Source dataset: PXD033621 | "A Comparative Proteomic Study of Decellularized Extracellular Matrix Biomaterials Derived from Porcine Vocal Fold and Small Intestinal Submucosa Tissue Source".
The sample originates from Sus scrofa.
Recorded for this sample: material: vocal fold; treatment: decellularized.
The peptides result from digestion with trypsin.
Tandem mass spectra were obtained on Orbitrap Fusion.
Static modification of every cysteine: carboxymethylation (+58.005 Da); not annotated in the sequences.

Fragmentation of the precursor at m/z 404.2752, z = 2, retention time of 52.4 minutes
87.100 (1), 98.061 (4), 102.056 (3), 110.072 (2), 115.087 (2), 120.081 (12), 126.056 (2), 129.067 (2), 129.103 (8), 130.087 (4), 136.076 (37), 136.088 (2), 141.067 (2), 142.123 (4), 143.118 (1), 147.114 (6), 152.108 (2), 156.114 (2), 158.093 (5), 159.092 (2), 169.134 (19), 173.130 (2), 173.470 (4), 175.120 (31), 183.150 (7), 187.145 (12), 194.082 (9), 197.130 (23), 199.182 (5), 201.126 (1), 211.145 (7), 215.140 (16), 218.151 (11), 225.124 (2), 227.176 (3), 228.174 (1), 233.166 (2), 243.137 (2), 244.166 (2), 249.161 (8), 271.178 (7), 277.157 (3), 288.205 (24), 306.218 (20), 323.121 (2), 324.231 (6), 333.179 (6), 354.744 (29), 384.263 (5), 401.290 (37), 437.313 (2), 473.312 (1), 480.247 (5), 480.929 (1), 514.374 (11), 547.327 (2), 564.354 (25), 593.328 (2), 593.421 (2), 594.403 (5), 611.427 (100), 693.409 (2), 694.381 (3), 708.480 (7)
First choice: VPPLLIR
Chance of being right: 99%
Modified residues: none; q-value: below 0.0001; Stretches of unproven order: none
Assigned peaks: 175.12: y1+, 288.21: y2+, 401.29: y3+, 514.37: y4+, 611.43: y5+, 306.22: y5++, 708.48: y6+, 354.74: y6++, 197.13: b2+, 158.09: y1-NH3+, 271.18: y2-NH3+, 384.26: y3-NH3+, 594.40: y5-NH3+, 169.13: a2+, 183.15: internal PL-CO, 199.18: internal LL-CO, 211.15: internal PL, 227.18: internal LL, 324.23: internal PLL, 437.31: internal PLLI